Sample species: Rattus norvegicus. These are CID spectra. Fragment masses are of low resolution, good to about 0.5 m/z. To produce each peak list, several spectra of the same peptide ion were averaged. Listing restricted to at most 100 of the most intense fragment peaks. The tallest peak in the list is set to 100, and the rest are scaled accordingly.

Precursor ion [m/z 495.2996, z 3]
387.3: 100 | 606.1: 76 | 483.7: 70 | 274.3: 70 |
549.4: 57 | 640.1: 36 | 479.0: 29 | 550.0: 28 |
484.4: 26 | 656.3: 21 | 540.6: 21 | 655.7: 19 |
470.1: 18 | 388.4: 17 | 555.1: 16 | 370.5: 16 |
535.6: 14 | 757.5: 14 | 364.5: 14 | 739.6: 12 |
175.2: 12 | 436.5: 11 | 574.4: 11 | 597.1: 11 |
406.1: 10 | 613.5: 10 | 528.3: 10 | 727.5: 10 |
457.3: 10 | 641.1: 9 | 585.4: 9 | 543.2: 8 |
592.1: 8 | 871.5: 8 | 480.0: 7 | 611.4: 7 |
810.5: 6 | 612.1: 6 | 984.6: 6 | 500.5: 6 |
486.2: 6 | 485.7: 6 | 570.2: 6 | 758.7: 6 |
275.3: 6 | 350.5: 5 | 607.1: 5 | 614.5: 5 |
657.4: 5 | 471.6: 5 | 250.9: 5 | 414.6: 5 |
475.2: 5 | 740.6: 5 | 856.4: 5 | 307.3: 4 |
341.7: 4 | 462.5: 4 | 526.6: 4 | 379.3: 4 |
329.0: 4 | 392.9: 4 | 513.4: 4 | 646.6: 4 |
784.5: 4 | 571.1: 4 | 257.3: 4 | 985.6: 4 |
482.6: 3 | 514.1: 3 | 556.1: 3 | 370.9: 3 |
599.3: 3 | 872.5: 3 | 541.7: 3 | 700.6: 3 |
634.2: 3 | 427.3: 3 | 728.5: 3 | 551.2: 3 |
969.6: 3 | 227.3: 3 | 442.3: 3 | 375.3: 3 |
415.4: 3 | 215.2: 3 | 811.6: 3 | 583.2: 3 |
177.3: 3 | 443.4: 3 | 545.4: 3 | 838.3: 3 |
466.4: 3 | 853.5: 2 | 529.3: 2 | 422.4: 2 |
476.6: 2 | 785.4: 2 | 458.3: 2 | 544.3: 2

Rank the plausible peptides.
1) AKDVELAGSLLLVR	0.99

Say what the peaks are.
{"y3": 387.3, "b12++": 606.1, "b10-H2O++": 483.7, "y2": 274.3, "b11++": 549.4, "b6": 656.3, "b11-H2O++": 540.6, "b13++": 655.7, "y3 iso1": 388.4, "y7": 757.5, "b7++": 364.5, "y1": 175.2, "b9++": 436.5, "b12-H2O++": 597.1, "y5": 613.5, "b7": 727.5, "y11++": 585.4, "b5": 543.2, "b9": 871.5, "b10": 984.6, "y4": 500.5, "y5 iso1": 614.5, "b6 iso1": 657.4, "b8": 784.5, "b10 iso1": 985.6, "b9 iso1": 872.5, "y6": 700.6, "b7 iso1": 728.5, "b8 iso1": 785.4, "b5 iso1": 544.3}

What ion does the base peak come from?
Ion y3 is the peak at m/z 387.3: the last 3 residues (LVR), charge 1+.

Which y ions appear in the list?
y1, y2, y3, y4, y5, y6, y7 and y11.